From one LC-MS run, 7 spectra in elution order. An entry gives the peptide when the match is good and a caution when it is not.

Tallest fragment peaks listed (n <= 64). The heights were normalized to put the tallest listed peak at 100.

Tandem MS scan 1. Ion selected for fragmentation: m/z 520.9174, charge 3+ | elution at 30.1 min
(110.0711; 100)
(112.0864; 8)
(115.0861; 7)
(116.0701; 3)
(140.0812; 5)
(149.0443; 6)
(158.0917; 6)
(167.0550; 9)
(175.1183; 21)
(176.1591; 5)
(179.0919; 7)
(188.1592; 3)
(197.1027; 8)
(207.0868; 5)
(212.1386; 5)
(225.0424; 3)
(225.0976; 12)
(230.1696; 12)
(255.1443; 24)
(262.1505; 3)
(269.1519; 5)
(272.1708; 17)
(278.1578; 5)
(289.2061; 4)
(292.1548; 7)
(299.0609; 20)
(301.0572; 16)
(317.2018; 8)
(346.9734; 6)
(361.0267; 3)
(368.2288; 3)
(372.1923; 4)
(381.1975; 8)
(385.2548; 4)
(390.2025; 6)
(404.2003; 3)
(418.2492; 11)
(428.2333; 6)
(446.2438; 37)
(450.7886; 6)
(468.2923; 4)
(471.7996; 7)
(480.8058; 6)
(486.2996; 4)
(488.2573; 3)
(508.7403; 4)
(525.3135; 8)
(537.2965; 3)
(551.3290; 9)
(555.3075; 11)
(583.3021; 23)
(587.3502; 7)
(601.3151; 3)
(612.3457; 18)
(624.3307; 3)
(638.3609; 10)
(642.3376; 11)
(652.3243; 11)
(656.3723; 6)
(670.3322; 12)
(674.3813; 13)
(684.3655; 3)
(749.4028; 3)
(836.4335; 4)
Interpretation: (+229.16)-SEHSHS(+79.97)TTLPR
Chance of being right: 80%
Also possible: (+229.16)-SEHS(+79.97)HSTTLPR (15%)
Source protein: Integrin beta-4 (ITGB4, P16144)
Neutral mass: 1559.730 Da
What each peak is (best match): Imm-H = 110.0711, Imm-R-17 = 112.0864, y1-17 = 158.0917, y1 = 175.1183, int. HS-28 = 197.1027, int. HS-18 = 207.0868, int. HS = 225.0976, tag ion = 230.1696, y2-17 = 255.1443, y2 = 272.1708, a1 = 289.2061, b3^2 = 292.1548, b1 = 317.2018, y3-17 = 368.2288, y3 = 385.2548, b5^2 = 404.2003, a2 = 418.2492, b2-18 = 428.2333, b2 = 446.2438, y4-18 = 468.2923, y4 = 486.2996, precursor-98^3 = 488.2573, a3 = 555.3075, b3 = 583.3021, y5 = 587.3502, a4 = 642.3376, b4-18 = 652.3243, y6-98 = 656.3723, b4 = 670.3322

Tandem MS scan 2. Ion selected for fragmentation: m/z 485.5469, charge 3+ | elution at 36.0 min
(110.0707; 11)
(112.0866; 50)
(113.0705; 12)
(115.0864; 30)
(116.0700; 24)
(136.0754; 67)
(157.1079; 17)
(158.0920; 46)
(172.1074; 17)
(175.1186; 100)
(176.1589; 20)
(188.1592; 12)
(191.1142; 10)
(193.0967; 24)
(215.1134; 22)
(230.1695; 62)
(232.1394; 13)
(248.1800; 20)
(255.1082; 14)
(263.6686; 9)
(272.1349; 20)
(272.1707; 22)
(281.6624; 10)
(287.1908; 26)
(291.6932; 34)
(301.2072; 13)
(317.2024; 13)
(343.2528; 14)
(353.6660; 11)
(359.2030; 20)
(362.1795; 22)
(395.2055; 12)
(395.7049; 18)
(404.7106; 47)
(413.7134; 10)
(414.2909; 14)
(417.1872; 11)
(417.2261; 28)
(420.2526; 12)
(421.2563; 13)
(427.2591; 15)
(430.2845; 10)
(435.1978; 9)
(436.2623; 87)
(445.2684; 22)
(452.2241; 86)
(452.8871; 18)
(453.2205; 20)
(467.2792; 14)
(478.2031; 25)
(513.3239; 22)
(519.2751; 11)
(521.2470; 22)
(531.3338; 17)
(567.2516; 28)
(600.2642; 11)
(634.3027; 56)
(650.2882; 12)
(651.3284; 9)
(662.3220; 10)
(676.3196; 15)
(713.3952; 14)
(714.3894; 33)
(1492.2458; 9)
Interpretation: (+229.16)-GYS(+79.97)DRDGYGR
Chance of being right: 99%
Bond coverage: 7 of 9
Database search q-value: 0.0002
Source protein: RNA-binding motif protein, X chromosome (RBMX, P38159)
Neutral mass: 1453.619 Da
What each peak is: Imm-R-17 = 112.0866, Imm-Y = 136.0754, y1-18 = 157.1079, y1-17 = 158.0920, y1 = 175.1186, y2-17 = 215.1134, tag ion = 230.1695, y2 = 232.1394, b1 = 287.1908, y6-17^2 = 353.6660, y6^2 = 362.1795, y3 = 395.2055, b5-98^2 = 395.7049, y4-17 = 435.1978, y4 = 452.2241, precursor-98^3 = 452.8871, b6-98^2 = 453.2205, b3-98 = 519.2751, y5 = 567.2516, b4-98 = 634.3027

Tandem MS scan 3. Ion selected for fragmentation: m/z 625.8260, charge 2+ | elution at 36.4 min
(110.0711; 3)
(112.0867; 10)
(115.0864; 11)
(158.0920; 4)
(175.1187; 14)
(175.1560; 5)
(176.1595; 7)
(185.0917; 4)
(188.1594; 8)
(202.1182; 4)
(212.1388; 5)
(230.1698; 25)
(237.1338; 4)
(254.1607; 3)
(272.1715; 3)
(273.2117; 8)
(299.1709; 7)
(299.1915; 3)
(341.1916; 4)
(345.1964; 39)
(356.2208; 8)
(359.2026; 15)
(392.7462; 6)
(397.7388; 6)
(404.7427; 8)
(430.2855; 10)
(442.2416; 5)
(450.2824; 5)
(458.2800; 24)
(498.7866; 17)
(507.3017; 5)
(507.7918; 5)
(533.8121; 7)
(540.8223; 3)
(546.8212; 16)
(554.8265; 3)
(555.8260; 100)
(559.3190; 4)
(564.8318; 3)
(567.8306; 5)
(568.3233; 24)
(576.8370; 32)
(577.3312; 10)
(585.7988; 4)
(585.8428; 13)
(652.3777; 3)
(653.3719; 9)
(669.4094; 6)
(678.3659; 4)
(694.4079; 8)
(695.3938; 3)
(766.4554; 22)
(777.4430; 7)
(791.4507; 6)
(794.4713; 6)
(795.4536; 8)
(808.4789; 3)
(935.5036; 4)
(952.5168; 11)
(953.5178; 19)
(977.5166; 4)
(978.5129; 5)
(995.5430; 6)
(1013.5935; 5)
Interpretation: (+229.16)-DIPRT(+79.97)PSR
Chance of being right: 95%
Bond coverage: 5 of 7
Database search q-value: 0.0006
Source protein: Serine/arginine repetitive matrix protein 2 (SRRM2, Q9UQ35)
Neutral mass: 1249.637 Da
What each peak is: Imm-R-17 = 112.0867, y1-17 = 158.0920, y1 = 175.1187, tag ion = 230.1698, y3-18 = 341.1916, b1 = 345.1964, b4^2 = 356.2208, y3 = 359.2026, b5-98^2 = 397.7388, y7-98^2 = 404.7427, a2 = 430.2855, y4-98 = 442.2416, b2 = 458.2800, precursor-98^2 = 576.8370, b4-17 = 694.4079, y6-98 = 695.3938, b5-98 = 794.4713, y7-98 = 808.4789

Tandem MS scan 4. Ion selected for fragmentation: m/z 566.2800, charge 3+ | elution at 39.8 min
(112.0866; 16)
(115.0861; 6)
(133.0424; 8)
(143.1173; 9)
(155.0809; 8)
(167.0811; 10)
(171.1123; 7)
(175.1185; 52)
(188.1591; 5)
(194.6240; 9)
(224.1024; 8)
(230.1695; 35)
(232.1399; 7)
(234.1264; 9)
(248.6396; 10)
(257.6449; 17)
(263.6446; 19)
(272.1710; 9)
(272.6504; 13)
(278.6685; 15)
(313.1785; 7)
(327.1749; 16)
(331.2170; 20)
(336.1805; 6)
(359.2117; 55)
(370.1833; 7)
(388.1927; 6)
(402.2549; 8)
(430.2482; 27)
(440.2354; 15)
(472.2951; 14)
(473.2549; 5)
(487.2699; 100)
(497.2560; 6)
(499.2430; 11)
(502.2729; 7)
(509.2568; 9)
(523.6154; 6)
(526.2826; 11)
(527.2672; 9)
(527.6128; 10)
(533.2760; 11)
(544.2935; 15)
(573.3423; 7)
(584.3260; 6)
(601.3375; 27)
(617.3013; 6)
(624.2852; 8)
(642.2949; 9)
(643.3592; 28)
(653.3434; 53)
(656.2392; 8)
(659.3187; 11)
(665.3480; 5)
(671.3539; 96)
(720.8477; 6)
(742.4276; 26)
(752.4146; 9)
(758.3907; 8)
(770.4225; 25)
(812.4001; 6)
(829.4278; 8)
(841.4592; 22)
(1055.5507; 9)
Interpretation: (+229.16)-EAGPSVAVDSS(+79.97)GRR
Chance of being right: 60%
Also possible: (+229.16)-EAGPSVAVDS(+79.97)SGRR (35%)
Source protein: Plakophilin-2 (PKP2, Q99959)
Neutral mass: 1695.818 Da
What each peak is (best match): Imm-R-17 = 112.0866, int. VA-28 = 143.1173, int. GP = 155.0809, int. VA = 171.1123, y1 = 175.1185, y3^2 = 194.6240, tag ion = 230.1695, y5-98^2 = 272.6504, y2 = 331.2170, b1 = 359.2117, a2 = 402.2549, b2 = 430.2482, b3 = 487.2699, y5-98 = 544.2935, b4 = 584.3260, a5 = 643.3592, b5-18 = 653.3434, y6-98 = 659.3187, b5 = 671.3539, a6 = 742.4276, b6-18 = 752.4146, y7-98 = 758.3907, b6 = 770.4225, y8-98 = 829.4278, b7 = 841.4592, b9 = 1055.5507

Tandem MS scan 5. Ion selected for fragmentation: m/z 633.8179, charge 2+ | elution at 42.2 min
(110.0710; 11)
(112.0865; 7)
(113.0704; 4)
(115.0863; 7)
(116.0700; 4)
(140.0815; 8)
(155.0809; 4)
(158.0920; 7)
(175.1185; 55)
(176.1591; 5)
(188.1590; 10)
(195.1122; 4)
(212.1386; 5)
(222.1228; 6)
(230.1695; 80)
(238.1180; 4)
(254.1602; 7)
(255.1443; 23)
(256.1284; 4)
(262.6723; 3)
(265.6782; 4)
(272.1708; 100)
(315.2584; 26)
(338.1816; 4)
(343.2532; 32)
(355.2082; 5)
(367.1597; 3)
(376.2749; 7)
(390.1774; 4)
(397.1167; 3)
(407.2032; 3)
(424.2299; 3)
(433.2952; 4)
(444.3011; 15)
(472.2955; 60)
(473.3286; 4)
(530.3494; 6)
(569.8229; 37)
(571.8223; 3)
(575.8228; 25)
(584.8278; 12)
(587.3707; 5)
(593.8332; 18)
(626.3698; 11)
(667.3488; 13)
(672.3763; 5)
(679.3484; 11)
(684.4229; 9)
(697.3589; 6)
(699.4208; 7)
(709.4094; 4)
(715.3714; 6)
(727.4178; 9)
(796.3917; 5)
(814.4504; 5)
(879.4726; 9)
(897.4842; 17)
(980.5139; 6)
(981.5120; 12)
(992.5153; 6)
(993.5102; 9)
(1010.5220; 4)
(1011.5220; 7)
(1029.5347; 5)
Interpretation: (+229.16)-IEPGTST(+79.97)PR
Chance of being right: 99%
Bond coverage: 7 of 8
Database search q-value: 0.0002
Source protein: Ras-specific guanine nucleotide-releasing factor RalGPS2 (RALGPS2, Q86X27)
Neutral mass: 1265.621 Da
What each peak is: Imm-R-17 = 112.0865, int. PG = 155.0809, y1-17 = 158.0920, y1 = 175.1185, tag ion = 230.1695, int. PGT-18 = 238.1180, y2-18 = 254.1602, y2-17 = 255.1443, int. PGT = 256.1284, y2 = 272.1708, a1 = 315.2584, b1 = 343.2532, y3-98 = 355.2082, a2 = 444.3011, b2 = 472.2955, precursor-98^2 = 584.8278, b4 = 626.3698, y7-98 = 697.3589, a5 = 699.4208, b5-18 = 709.4094, b5 = 727.4178, b6 = 814.4504, b7-98 = 897.4842

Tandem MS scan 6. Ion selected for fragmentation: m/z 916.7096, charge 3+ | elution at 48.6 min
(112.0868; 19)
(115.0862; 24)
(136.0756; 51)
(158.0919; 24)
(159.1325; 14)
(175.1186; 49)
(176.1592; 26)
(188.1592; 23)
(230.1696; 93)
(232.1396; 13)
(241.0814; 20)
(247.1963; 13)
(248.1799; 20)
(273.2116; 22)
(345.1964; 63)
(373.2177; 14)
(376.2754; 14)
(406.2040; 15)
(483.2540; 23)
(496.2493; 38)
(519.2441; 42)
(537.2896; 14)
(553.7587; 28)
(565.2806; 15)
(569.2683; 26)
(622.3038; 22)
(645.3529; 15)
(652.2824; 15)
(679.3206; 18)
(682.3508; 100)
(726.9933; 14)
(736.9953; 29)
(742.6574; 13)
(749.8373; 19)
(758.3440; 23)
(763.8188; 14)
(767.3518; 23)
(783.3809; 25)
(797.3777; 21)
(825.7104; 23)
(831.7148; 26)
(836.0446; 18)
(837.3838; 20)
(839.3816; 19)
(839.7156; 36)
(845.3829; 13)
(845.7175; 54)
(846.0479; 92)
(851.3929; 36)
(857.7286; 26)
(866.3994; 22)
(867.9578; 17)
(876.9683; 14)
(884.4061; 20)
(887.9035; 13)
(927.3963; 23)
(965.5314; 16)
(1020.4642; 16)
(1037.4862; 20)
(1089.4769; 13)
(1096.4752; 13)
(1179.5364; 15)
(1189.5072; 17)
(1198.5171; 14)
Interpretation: (+229.16)-DGYGGSRDS(+79.97)YSSS(+79.97)RSDLYSSGR
Chance of being right: 15%
Also possible: (+229.16)-DGYGGSRDS(+79.97)YSS(+79.97)SRSDLYSSGR (15%); (+229.16)-DGYGGSRDS(+79.97)YSSSRS(+79.97)DLYSSGR (10%); (+229.16)-DGYGGSRDS(+79.97)YS(+79.97)SSRSDLYSSGR (10%)
Neutral mass: 2747.107 Da
What each peak is (best match): Imm-R-17 = 112.0868, Imm-Y = 136.0756, y1-17 = 158.0919, y1 = 175.1186, tag ion = 230.1696, y2 = 232.1396, b1 = 345.1964, y4 = 406.2040, b8^2 = 519.2441, a3 = 537.2896, b9-98^2 = 553.7587, b3 = 565.2806, y5 = 569.2683, b4 = 622.3038, b5 = 679.3206, y6 = 682.3508, y13-18^2 = 763.8188, y7 = 797.3777, y8-18 = 866.3994, y8 = 884.4061, b8-17 = 1020.4642, b8 = 1037.4862, y10-18 = 1189.5072

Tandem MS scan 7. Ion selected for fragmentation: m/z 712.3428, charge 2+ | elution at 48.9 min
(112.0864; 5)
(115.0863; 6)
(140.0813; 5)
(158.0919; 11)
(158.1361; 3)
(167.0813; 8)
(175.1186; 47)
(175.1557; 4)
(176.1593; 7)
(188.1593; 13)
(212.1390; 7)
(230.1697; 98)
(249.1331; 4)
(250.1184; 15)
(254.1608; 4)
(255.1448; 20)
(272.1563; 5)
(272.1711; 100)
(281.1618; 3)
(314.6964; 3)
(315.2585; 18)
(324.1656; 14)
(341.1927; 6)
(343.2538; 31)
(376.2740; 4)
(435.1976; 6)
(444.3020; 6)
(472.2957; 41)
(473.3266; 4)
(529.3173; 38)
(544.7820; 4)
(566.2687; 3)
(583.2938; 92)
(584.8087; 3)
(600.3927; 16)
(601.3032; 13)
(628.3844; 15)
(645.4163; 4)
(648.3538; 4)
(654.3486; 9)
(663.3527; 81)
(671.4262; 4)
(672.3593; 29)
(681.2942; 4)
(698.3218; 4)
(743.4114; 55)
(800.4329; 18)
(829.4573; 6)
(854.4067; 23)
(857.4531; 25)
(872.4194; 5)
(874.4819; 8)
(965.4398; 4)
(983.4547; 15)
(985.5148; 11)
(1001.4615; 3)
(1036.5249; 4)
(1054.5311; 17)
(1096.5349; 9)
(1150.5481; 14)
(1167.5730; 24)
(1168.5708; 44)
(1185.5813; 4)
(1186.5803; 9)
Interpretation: (+229.16)-LEGVDGGQS(+79.97)PR
Chance of being right: 99%
Bond coverage: 10 of 10
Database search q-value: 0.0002
Source protein: Eukaryotic elongation factor 2 kinase (EEF2K, O00418)
Neutral mass: 1422.671 Da
What each peak is: Imm-R-17 = 112.0864, y1-17 = 158.0919, y1 = 175.1186, tag ion = 230.1697, y2-18 = 254.1608, y2-17 = 255.1448, y2 = 272.1711, a1 = 315.2585, y3-98 = 341.1927, b1 = 343.2538, a2 = 444.3020, b2 = 472.2957, b3 = 529.3173, y6-98 = 583.2938, a4 = 600.3927, b4 = 628.3844, precursor-98^2 = 663.3527, y7-98 = 698.3218, b5 = 743.4114, b6 = 800.4329, a7 = 829.4573, y9-98 = 854.4067, b7 = 857.4531, y10-98 = 983.4547, b8 = 985.5148, b9-98 = 1054.5311

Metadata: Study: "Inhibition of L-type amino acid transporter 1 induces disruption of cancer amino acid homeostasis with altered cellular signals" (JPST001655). Origin (species): Homo sapiens. The sample: material: biliary tract cancer cells; strain: KKU-100; time: 30 min; extract: Fe(III)-IMAC phosphopeptide enrichment. Cleavage enzyme: trypsin. Source instrument: Q Exactive.